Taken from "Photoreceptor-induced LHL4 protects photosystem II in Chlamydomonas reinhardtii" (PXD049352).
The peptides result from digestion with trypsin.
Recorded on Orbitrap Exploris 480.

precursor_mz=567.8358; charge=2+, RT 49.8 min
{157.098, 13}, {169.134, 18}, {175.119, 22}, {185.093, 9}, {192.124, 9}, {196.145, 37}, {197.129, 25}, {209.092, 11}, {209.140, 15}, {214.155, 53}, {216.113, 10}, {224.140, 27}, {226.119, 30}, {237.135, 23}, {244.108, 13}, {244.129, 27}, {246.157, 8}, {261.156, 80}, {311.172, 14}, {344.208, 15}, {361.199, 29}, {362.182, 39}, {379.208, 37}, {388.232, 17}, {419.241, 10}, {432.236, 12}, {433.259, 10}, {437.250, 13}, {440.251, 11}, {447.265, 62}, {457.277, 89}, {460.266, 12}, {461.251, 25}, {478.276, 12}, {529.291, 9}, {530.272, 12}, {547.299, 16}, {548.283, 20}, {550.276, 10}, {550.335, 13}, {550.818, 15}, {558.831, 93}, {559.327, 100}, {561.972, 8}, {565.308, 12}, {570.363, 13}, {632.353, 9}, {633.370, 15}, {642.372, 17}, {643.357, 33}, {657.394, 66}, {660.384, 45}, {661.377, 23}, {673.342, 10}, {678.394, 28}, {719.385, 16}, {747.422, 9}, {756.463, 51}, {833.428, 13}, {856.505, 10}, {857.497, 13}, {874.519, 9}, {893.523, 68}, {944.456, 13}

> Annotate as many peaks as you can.
y_2 +NK at 261.16 | y_4 +PV at 457.28 | y_5 +L at 570.36 | y_6 +S at 657.39 | y_7 +V at 756.46 | y_8 +H at 893.52 | y_8 2+ at 447.27 | b_3 +QIH at 379.21 | b_4 +V at 478.28 | b_5 +S at 565.31 | b_6 +L at 678.39 | b_8 +PV at 874.52 | y_2-NH3 at 244.13 | y_4-NH3 at 440.25 | b_2-H2O at 224.14 | b_3-H2O at 361.20 | b_3-NH3 at 362.18 | b_4-H2O at 460.27 | b_4-NH3 at 461.25 | b_5-H2O at 547.30 | b_5-NH3 at 548.28 | b_6-H2O at 660.38 | b_8-H2O at 856.51 | b_8-NH3 at 857.50 | a_2 at 214.16 | precursor-H2O 2+ at 558.83 | precursor-NH3 2+ at 559.33 | int PV-CO at 169.13 | int PV at 197.13 | int HV-CO at 209.14 | int HV at 237.14 | int PVN at 311.17 | int IHVS at 437.25

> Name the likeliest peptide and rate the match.
QIHVSLPVNK (0.99)

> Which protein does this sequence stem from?
Photosystem I P700 chlorophyll a apoprotein A1 (psaA, P12154), residues 217 to 226.

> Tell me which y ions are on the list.
y2, y4, y5, y6, y7 and y8.